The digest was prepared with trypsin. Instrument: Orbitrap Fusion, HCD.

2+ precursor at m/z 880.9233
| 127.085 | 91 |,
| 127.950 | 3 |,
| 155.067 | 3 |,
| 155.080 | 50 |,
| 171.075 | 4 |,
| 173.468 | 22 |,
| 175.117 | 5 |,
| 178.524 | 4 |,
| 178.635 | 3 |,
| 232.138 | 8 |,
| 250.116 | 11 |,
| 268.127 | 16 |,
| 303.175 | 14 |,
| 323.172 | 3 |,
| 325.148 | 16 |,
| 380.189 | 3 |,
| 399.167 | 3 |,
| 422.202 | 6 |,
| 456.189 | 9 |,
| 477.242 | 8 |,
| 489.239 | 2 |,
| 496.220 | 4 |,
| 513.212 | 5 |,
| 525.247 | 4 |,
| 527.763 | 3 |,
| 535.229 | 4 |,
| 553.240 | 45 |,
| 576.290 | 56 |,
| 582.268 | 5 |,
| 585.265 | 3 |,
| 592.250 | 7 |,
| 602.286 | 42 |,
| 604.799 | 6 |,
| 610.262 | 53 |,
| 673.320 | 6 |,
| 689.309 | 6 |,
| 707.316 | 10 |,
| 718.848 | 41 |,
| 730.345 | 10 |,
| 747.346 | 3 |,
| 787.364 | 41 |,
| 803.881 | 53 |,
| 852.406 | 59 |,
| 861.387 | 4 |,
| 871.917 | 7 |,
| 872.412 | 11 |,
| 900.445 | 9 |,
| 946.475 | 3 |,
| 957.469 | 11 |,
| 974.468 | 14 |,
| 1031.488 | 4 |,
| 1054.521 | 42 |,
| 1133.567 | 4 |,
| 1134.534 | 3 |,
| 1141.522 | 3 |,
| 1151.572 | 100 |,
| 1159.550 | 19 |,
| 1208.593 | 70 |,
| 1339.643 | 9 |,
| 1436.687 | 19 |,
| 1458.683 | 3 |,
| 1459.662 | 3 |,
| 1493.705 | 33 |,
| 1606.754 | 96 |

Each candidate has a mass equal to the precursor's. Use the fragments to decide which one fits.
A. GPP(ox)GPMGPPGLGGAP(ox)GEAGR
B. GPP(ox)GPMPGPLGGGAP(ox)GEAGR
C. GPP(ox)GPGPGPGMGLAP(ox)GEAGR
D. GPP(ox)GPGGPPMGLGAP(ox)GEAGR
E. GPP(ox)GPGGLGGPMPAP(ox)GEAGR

A
Ion matches (b and y): 34 for A, 30 for B, 23 for C, 23 for D and 19 for E.

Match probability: 90%
Fragment ions: 175.117 y1, 232.138 y2, 303.175 y3, 489.239 y5, 602.286 y6, 673.320 y7, 730.345 y8, 787.364 y9, 900.445 y10, 957.469 y11, 1054.521 y12, 527.763 y12^2, 1151.572 y13, 576.290 y13^2, 1208.593 y14, 604.799 y14^2, 1339.643 y15, 1436.687 y16, 718.848 y16^2, 1493.705 y17, 1606.754 y18, 803.881 y18^2, 852.406 y19^2, 155.080 b2, 268.127 b3, 325.148 b4, 422.202 b5, 553.240 b6, 610.262 b7, 707.316 b8, 861.387 b10, 974.468 b11, 1031.488 b12, 1159.550 b14, 585.265 y6-NH3, 1133.567 y13-H2O, 250.116 b3-H2O, 535.229 b6-H2O, 592.250 b7-H2O, 689.309 b8-H2O, 127.085 a2, 525.247 a6, 582.268 a7, 946.475 a11, 871.917 precursor-H2O^2, 872.412 precursor-NH3^2, 171.075 internal P(ox)G, 399.167 internal P(ox)GPM, 456.189 internal P(ox)GPMG, 496.220 internal PP(ox)GPM